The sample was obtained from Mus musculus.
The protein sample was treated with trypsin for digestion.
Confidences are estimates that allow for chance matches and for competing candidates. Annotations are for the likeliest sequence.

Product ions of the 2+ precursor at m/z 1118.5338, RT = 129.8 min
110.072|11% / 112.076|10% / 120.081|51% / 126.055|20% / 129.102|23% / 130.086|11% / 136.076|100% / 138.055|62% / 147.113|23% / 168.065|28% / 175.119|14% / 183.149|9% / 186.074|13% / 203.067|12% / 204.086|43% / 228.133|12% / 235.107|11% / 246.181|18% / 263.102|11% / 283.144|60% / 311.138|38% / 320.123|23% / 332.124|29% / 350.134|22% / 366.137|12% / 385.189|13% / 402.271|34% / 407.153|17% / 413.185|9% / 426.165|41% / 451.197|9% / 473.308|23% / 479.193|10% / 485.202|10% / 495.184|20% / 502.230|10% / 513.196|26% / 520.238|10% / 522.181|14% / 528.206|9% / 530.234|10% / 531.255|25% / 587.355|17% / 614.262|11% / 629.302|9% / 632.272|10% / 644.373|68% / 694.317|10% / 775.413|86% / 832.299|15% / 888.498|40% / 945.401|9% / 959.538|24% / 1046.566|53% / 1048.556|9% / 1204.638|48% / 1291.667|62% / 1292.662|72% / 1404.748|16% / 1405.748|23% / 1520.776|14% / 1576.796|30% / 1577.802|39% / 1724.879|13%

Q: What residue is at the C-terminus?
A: The residue is lysine (K).

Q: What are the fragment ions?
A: 136.076: imm(Y), 775.413: y7, 1292.662: y13+i, 644.373: y6, 1291.667: y13, 283.144: a2, 1046.566: y10, 120.081: imm(F), 1204.638: y12, 426.165: b3, 888.498: y8, 1577.802: y16+i, 311.138: b2, 402.271: y3, 1576.796: y16, 332.124: int(FDS-H2O), 513.196: b4, 959.538: y9, 147.113: y1, 129.102: y1-H2O, 1405.748: y14+i, 320.123: int(FGD), 473.308: y4, 350.134: int(FDS), 495.184: b4-H2O, 246.181: y2, 407.153: int(DSFG), 587.355: y5, 1404.748: y14, 203.067: int(DS), 228.133: int(AK(+27.99)), 235.107: int(SF), 130.086: y1-NH3, 263.102: int(FD), 485.202: a4, 945.401: b8

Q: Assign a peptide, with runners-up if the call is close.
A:
1. YFDSFGDLSSASAIMGNAK(+27.99)VK (0.90)

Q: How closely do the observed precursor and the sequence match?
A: The m/z should be 1118.5332 in theory, so the error is +0.6 ppm.

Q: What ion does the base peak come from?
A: The ion at m/z 136.076 is imm(Y), corresponding to the immonium ion of tyrosine.

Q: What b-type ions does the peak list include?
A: b2, b3, b4 and b8.

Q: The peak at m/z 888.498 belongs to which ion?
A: The peak at m/z 888.498 belongs to y8, i.e. the last 8 residues (IMGNAKVK), charge 1+.